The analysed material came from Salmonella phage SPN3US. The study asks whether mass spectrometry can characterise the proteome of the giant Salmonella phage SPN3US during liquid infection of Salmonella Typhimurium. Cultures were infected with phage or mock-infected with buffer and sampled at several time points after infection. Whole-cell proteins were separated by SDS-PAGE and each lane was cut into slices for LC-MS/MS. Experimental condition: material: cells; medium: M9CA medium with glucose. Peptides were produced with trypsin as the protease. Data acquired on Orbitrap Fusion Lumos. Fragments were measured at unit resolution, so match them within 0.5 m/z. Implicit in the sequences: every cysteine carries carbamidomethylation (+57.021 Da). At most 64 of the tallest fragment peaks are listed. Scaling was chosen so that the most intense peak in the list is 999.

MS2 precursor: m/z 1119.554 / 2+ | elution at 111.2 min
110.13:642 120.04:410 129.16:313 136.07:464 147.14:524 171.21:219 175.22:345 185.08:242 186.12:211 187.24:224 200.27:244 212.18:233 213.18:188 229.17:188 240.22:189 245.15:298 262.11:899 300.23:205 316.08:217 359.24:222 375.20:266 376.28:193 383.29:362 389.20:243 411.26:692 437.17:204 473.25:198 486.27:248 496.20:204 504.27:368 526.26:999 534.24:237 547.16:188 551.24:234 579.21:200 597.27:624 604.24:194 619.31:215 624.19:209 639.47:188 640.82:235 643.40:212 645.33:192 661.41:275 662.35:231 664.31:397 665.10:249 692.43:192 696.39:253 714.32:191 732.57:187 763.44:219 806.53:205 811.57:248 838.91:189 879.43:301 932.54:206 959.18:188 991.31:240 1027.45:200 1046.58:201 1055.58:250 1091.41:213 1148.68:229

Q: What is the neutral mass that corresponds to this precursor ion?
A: With 1.00728 as the proton mass, (m/z − 1.00728) × 2 = 2237.093 Da.

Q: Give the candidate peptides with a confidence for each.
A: (-17.03)-QDAIDAVEQHGIVFIDEIDK (99%)

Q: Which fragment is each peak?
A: 110.13 -> imm H | 120.04 -> imm F | 129.16 -> y1-H2O | 147.14 -> y1 | 245.15 -> y2-NH3 | 262.11 -> y2 | 375.20 -> y3 | 411.26 -> b4 | 486.27 -> y4-H2O | 504.27 -> y4 | 526.26 -> b5 | 579.21 -> b6-H2O | 597.27 -> b6 | 619.31 -> y5 | 643.40 -> y11²⁺ | 696.39 -> b7 | 879.43 -> y7 | 1148.68 -> y10

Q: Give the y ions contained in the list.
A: y1, y2, y3, y4, y5, y7, y10 and y11.

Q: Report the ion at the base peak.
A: The peak at m/z 526.26 belongs to b5, i.e. the first 5 residues (QDAID), charge 1+.